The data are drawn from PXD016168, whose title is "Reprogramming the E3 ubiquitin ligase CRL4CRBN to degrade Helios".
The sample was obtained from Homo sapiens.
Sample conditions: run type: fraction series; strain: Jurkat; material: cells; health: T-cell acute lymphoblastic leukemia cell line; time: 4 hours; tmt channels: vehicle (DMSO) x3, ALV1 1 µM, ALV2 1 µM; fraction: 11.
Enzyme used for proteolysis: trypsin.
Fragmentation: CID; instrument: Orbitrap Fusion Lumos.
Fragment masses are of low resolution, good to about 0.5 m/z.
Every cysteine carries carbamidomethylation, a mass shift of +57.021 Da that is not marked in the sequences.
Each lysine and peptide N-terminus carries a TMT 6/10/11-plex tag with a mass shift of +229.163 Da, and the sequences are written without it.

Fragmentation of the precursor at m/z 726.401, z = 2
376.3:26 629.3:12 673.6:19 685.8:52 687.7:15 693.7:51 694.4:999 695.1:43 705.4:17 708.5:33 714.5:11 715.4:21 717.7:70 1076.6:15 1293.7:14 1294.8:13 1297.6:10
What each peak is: 376.3 = y1+, 715.4 = b4+, 717.7 = prec-H2O++, 1076.6 = b7+
Candidate sequences: {"NNQETM[Oxidation]IK": "90%"}
PTMs: oxidation on M6
Chemical formula: C55[13C]8H108N14[15N]2O20S
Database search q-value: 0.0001
Protein match: Telomere-associated protein RIF1 (RIF1, Q5UIP0)
Protein's organism: Homo sapiens
Residues whose order the peaks leave open: N1-E4, T5-I7